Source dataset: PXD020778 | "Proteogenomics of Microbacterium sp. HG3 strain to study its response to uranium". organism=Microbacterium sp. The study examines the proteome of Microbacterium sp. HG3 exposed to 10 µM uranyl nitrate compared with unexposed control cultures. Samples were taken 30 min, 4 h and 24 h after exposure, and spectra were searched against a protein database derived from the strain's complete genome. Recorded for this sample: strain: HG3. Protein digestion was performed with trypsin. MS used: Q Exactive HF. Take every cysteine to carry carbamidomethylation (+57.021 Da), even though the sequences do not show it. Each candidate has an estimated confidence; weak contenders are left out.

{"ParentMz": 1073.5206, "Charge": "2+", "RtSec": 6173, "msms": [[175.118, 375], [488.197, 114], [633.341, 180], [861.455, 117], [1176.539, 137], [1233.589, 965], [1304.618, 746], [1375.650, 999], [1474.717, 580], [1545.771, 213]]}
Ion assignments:
175.118 → y1 +R
633.341 → y5
861.455 → y7 +ID
1176.539 → y10 +ADE
1233.589 → y11 +G
1304.618 → y12 +A
1375.650 → y13 +A
1474.717 → y14 +V
1545.771 → y15 +A
Matches: {"LADTAEAVAAGADEIDMVIDR": 0.90}
PTMs: none | Formula: C89H148N24O35S | Calculated mass: 2145.0260 Da | Precursor mass error: +0.3 ppm | Intensity explained: 97% | Backbone bonds with an ion: 9 of 20 | Protein: Deoxyribose-phosphate aldolase (deoC, A0ACD4BAI1) | Measured neutral mass: 2145.027 Da | Order not fixed by the main ion series: L1-E6, A12-E14, I15-D16, M17-D20